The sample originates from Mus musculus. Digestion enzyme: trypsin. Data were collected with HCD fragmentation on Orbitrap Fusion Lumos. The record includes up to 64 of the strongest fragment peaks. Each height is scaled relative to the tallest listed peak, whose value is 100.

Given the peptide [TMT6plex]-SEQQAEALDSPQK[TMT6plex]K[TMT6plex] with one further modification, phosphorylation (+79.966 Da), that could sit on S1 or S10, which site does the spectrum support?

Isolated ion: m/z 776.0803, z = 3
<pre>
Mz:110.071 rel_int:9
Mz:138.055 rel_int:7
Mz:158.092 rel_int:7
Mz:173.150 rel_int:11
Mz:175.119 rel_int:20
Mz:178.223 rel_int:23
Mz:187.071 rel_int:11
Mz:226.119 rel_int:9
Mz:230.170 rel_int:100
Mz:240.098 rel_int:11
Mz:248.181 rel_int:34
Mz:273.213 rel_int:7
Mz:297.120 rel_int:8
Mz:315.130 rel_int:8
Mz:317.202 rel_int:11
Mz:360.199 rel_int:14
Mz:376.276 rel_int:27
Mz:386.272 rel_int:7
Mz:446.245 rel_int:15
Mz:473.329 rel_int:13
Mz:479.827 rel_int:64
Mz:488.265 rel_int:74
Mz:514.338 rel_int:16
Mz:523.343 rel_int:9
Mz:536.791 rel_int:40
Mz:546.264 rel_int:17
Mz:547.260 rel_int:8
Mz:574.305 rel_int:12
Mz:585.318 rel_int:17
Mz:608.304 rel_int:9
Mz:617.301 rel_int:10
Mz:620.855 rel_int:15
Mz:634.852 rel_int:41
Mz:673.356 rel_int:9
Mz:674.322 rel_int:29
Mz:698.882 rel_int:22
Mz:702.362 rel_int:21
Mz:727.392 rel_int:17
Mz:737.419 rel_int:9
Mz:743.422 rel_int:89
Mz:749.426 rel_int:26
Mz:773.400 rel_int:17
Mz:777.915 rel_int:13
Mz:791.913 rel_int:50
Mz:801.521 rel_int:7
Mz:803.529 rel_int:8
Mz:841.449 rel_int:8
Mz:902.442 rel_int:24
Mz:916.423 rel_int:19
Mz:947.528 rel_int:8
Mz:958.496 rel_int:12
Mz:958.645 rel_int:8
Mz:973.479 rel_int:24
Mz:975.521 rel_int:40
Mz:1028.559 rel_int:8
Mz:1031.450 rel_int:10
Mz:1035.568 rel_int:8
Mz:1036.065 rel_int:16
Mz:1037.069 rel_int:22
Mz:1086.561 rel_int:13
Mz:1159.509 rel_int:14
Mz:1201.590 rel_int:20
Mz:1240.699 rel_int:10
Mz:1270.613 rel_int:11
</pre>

Fits S10, not S1: b4 at 702.362, b6 at 902.442 and b7 at 973.479. The location is S10: [TMT6plex]-SEQQAEALDS[Phospho]PQK[TMT6plex]K[TMT6plex].

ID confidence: confident
Fragment ions: 376.276: y1, 958.645: y4, 479.827: y4++, 317.202: b1, 446.245: b2, 574.305: b3, 702.362: b4, 773.400: b5, 902.442: b6, 973.479: b7, 1086.561: b8, 1201.590: b9, 514.338: y5-H3PO4++, 1270.613: b10-H3PO4, 743.422: p-H3PO4+++, 230.170: whole tag